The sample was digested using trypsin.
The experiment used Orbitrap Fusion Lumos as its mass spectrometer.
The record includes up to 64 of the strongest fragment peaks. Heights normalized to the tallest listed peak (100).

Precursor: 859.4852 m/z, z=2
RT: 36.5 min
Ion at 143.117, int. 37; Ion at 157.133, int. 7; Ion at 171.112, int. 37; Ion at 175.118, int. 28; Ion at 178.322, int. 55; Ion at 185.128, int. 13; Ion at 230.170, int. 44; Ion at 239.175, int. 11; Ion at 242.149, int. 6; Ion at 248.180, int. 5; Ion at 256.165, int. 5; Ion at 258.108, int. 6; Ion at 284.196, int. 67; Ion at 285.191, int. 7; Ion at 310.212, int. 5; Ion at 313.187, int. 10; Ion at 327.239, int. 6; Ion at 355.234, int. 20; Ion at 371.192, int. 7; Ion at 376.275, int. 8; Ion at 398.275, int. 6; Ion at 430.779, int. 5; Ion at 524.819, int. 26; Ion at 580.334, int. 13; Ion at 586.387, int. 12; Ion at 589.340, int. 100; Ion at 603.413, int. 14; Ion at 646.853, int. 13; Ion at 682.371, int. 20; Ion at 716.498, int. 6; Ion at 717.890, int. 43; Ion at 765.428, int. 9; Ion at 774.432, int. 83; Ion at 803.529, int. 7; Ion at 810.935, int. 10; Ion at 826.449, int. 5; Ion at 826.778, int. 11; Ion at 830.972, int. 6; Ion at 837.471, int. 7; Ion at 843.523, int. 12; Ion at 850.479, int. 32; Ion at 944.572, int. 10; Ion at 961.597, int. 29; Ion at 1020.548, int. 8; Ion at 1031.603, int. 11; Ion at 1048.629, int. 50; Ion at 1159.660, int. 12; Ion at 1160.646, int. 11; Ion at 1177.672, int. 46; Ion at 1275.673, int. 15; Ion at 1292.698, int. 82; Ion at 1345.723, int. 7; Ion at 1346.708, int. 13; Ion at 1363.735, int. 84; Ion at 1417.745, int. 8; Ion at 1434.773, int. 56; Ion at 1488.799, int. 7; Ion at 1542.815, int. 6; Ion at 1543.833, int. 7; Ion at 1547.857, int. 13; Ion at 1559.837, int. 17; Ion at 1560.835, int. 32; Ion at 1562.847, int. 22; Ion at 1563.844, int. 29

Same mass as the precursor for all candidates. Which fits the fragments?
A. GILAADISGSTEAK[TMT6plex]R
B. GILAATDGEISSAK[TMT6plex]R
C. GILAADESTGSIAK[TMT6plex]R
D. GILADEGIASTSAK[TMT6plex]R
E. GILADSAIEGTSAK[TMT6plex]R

Option C, GILAADESTGSIAK[TMT6plex]R.

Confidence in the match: secure
Interpreted peaks: 589.34 (y9^2) | 1363.74 (y11) | 774.43 (y13^2) | 1292.70 (y10) | 284.20 (b3) | 1434.77 (y12) | 1048.63 (y8) | 1177.67 (y9) | 230.17 (intact tag) | 717.89 (y12^2) | 143.12 (a2) | 171.11 (b2) | 850.48 (prec-18^2) | 961.60 (y7) | 175.12 (y1) | 524.82 (y8^2) | 682.37 (y11^2) | 355.23 (b4) | 1275.67 (y10-17) | 603.41 (y3) | 1346.71 (y11-17) | 580.33 (y9-18^2) | 1547.86 (y13) | 185.13 (int LA) | 646.85 (y10^2) | 843.52 (y6-17) | 586.39 (y3-17) | 1159.66 (y9-18) | 1031.60 (y8-17) | 1160.65 (y9-17) | 944.57 (y7-17) | 765.43 (y13-18^2) | 1417.75 (y12-17) | 371.19 (int LAAD) | 803.53 (y5) | 157.13 (int LA-28) | 1345.72 (y11-18) | 716.50 (y4) | 327.24 (a4) | 258.11 (int AAD) | 830.97 (y14^2) | 256.17 (int LAA)